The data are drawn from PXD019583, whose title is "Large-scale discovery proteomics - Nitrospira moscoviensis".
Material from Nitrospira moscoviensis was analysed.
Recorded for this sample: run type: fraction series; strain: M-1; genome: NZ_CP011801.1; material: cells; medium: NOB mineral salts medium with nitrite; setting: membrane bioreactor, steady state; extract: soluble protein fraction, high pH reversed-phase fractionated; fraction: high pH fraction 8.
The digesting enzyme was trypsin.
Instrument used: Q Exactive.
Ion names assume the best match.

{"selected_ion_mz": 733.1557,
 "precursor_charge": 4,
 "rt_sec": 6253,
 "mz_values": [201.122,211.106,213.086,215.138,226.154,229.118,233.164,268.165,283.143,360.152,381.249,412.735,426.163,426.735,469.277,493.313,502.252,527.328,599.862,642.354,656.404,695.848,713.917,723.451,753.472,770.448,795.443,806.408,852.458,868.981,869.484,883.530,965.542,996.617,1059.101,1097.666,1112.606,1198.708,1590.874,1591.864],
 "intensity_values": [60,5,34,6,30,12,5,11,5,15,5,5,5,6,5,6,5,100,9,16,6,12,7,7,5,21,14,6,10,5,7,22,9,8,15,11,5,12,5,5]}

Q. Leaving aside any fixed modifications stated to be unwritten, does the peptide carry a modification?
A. No.

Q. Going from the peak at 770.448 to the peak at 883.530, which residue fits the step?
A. The spacing comes out at 113.082. That corresponds to leucine or isoleucine (L/I), residue mass 113.084.

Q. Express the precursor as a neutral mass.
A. 2928.594 Da, obtained as 4 × (m/z − 1.00728).

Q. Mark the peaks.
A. 527.33 -> y5; 201.12 -> a2; 213.09 -> PD internal; 226.15 -> PK internal; 883.53 -> y8; 770.45 -> y7; 642.35 -> y6; 1059.10 -> y19^2; 360.15 -> PDF internal; 795.44 -> y14^2; 1198.71 -> y11; 229.12 -> b2; 268.17 -> PGI internal; 1097.67 -> y10; 599.86 -> y11^2; 996.62 -> y9; 713.92 -> y13^2; 869.48 -> y15^2 iso1; 493.31 -> PKPGI internal; 656.40 -> y12^2; 215.14 -> IT internal; 211.11 -> b2-H2O; 868.98 -> y15^2; 381.25 -> PGIL internal; 426.16 -> FYD internal

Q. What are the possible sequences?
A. EVPDFPKPGILFYDITTLLKDPAALR, probability 0.99

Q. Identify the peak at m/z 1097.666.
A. m/z 1097.666 = y10; the last 10 residues (TLLKDPAALR), charge 1+.

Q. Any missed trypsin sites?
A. The peptide has 1, after K20.

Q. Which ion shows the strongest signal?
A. m/z 527.328 is labelled y5, which refers to the last 5 residues (PAALR), charge 1+.